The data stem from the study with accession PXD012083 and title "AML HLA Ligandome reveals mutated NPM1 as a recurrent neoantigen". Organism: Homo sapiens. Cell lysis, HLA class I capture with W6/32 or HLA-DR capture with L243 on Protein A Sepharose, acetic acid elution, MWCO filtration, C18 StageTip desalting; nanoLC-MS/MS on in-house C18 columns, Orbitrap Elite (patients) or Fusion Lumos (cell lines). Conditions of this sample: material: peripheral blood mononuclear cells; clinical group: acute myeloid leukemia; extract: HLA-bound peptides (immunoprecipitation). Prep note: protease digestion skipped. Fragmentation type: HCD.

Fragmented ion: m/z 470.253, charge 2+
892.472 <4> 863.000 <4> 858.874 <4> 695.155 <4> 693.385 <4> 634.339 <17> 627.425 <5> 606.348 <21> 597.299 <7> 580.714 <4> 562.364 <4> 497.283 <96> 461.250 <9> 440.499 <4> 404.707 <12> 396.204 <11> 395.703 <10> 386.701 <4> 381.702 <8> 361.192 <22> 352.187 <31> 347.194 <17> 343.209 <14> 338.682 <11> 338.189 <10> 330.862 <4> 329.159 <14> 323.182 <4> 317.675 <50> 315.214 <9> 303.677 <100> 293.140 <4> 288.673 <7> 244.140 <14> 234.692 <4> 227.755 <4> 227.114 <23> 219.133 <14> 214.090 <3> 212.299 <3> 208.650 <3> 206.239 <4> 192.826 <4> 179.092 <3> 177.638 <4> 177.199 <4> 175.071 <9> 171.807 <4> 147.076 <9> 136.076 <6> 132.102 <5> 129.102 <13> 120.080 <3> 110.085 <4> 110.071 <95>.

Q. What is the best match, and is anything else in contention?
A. SRVPGHSSL
Conf.: firm, 99%

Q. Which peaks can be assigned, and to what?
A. {"imm H": 110.071, "y1": 132.102, "internal SS-CO": 147.076, "internal SS": 175.071, "y2": 219.133, "b2-NH3": 227.114, "b2": 244.140, "a3": 315.214, "b6++": 317.675, "b3": 343.209, "b7-H2O++": 352.187, "b7++": 361.192, "b8-H2O++": 395.703, "b8++": 404.707, "p-H2O++": 461.250, "b5": 497.283, "y6": 597.299, "a6": 606.348, "b6": 634.339}

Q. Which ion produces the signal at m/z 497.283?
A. The peak at m/z 497.283 belongs to b5, i.e. the first 5 residues (SRVPG), charge 1+.

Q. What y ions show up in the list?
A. y1, y2 and y6.

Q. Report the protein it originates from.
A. AF4/FMR2 family member 2 (AFF2, P51816), residues 811 to 819.